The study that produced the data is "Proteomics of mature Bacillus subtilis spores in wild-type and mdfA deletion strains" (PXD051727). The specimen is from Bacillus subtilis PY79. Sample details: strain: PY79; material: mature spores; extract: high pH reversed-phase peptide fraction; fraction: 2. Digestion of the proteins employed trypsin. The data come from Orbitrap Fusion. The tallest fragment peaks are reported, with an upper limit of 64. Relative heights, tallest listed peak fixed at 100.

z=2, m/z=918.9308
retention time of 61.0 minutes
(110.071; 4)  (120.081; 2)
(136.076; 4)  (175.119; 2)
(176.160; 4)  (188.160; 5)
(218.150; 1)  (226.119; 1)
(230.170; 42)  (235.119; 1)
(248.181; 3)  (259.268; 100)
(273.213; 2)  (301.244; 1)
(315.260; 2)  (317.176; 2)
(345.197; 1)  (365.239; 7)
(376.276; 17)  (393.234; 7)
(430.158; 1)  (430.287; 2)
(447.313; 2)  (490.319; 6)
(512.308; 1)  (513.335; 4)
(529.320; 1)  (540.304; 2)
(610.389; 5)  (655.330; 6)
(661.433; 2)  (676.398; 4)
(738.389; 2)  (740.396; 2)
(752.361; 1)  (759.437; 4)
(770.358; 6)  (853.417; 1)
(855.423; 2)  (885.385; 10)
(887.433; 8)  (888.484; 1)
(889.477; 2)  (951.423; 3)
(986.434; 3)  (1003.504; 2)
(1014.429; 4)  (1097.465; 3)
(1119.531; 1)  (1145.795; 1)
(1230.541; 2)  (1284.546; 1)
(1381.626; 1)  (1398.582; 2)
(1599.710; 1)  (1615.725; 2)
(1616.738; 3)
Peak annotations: 376.276 y1 +K(+229.16), 490.319 y2 +N, 676.398 y3 +W, 393.234 b1 +(+229.16)-Y, 540.304 b2 +F, 655.330 b3 +D, 770.358 b4 +D, 885.385 b5 +D, 1014.429 b6 +E, 759.437 y4-CH4SO, 888.484 y5-CH4SO, 1003.504 y6-CH4SO, 1097.465 b7-CH4SO, 365.239 a1, 512.308 a2, 986.434 a6, 120.081 immonium F, 136.076 immonium Y, 230.170 intact tag
Assignment: (+229.16)-YFDDDEM(+15.99)WNK(+229.16), confident
PTMs: a TMT 6/10/11-plex tag on the N-terminus, oxidation on M7 and a TMT 6/10/11-plex tag on K10; Molecular formula: C77[13C]8H119N15[15N]2O26S; Calculated monoisotopic mass: 1835.8442 Da; Error: +1.6 ppm; Matched intensity: 41%; Species: Bacillus subtilis; Precursor neutral mass: 1835.847 Da